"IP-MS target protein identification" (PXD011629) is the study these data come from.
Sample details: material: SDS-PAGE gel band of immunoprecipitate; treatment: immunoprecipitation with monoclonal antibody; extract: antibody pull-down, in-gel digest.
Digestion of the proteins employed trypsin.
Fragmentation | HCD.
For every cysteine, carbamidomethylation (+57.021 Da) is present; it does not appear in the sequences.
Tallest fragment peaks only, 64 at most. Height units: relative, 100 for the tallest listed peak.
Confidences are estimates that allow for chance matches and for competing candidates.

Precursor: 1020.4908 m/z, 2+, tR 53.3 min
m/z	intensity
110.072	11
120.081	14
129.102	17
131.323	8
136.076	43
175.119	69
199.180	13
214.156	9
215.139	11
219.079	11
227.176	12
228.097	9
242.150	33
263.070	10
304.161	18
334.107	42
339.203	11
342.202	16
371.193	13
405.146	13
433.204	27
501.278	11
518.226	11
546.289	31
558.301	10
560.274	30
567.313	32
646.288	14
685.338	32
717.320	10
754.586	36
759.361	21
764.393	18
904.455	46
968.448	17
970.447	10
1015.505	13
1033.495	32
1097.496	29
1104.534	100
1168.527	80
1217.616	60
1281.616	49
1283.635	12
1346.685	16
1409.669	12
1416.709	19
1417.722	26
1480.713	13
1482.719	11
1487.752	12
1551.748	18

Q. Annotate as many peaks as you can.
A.
175.119  y1 +R
304.161  y2 +E
433.204  y3 +E
546.289  y4 +I
764.393  y6 +AF
968.448  y8 +GM[+15.9949]
1097.496  y9 +E
1168.527  y10 +A
1281.616  y11 +I
1409.669  y12 +Q
1480.713  y13 +A
1551.748  y14 +A
227.176  b2 +LL
342.202  b3 +D
560.274  b5 +M[+15.9949]A
904.455  y8-CH4SO
1033.495  y9-CH4SO
1104.534  y10-CH4SO
1217.616  y11-CH4SO
1416.709  y13-CH4SO
1487.752  y14-CH4SO
567.313  b6-CH4SO
1283.635  b13-CH4SO
199.180  a2
334.107  internal DM[+15.9949]A
371.193  internal IAEG
405.146  internal DM[+15.9949]AA
120.081  immonium F
1417.722  y13-CH4SO isotope

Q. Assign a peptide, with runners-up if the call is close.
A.
1. LLDM[+15.9949]AAQIAEGM[+15.9949]AFIEER (confidence 99%)

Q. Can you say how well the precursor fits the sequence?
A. The m/z calculates to 1020.4925, so the error is -1.6 ppm.

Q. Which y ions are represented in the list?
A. y1, y2, y3, y4, y6, y8, y9, y10, y11, y12, y13 and y14.

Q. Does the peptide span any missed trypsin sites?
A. The peptide contains none.

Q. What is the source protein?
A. Tyrosine-protein kinase Lck (LCK, P06239, Homo sapiens), residues 341 to 358.